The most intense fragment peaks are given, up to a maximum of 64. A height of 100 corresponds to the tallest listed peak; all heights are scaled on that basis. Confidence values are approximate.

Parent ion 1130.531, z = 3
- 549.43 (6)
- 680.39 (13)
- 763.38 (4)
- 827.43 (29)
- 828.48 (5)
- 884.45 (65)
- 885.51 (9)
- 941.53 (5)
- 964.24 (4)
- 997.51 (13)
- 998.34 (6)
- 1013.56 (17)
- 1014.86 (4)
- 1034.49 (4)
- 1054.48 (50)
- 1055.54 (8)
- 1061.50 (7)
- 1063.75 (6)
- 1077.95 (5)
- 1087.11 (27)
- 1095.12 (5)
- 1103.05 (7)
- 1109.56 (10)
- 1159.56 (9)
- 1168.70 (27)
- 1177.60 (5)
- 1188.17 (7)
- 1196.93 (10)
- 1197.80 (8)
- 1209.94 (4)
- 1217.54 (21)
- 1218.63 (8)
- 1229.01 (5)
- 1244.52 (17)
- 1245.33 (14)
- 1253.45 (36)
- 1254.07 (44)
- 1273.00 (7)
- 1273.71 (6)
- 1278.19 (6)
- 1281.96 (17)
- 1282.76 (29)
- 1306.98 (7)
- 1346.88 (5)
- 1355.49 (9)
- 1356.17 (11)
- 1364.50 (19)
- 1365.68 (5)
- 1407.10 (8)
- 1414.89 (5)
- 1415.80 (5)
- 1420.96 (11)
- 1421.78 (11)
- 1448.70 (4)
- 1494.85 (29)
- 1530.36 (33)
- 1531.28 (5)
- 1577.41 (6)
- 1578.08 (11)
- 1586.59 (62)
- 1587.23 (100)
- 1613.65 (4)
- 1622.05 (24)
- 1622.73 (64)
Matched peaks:
| m/z | ion |
|---|---|
| 549.43 | y5 |
| 680.39 | y6 +M |
| 827.43 | y7 +F |
| 884.45 | y8 +G |
| 1054.48 | y10 +GL |
| 1217.54 | y11 +Y |
| 1364.50 | y12 +F |
| 964.24 | b18++ |
| 1013.56 | b19++ +V |
| 1168.70 | b21++ +FY |
| 1196.93 | b22++ +G |
| 1254.07 | b23++ +L |
| 1281.96 | b24++ +G |
| 1355.49 | b25++ +F |
| 1420.96 | b26++ +M |
| 1494.85 | b27++ +M(ox) |
| 1530.36 | b28++ +A |
| 1586.59 | b29++ +L |
| 1622.73 | b30++ +A |
| 1077.95 | b20-H2O++ |
| 1159.56 | b21-H2O++ |
| 1188.17 | b22-H2O++ |
| 1244.52 | b23-H2O++ |
| 997.51 | y9 or y18++ |
| 1087.11 | b20++ or y30+++ |
| 828.48 | y7 M+1 |
| 885.51 | y8 M+1 |
| 1055.54 | y10 M+1 |
| 1218.63 | y11 M+1 |
| 1365.68 | y12 M+1 |
Sequence: MDM(ox)AISALFDGDLSKAEDVFYGLGFMM(ox)ALAK
Confidence: 40%
Other candidates: M(ox)DMAISALFDGDLSKAEDVFYGLGFMM(ox)ALAK (confidence 35%); MDM(ox)AISALFDGDLSKAEDVFYGLGFM(ox)MALAK (confidence 10%); M(ox)DMAISALFDGDLSKAEDVFYGLGFM(ox)MALAK (confidence 10%)
Same sequence; the site is what is uncertain.
Precursor neutral mass: 3388.571 Da

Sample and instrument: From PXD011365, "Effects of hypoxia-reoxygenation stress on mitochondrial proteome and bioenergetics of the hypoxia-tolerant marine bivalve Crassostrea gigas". Species: Magallana gigas. The sample: material: gill mitochondria. The proteins were cleaved with trypsin. Acquired with CID fragmentation. Fragments were measured at unit resolution, so match them within 0.5 m/z.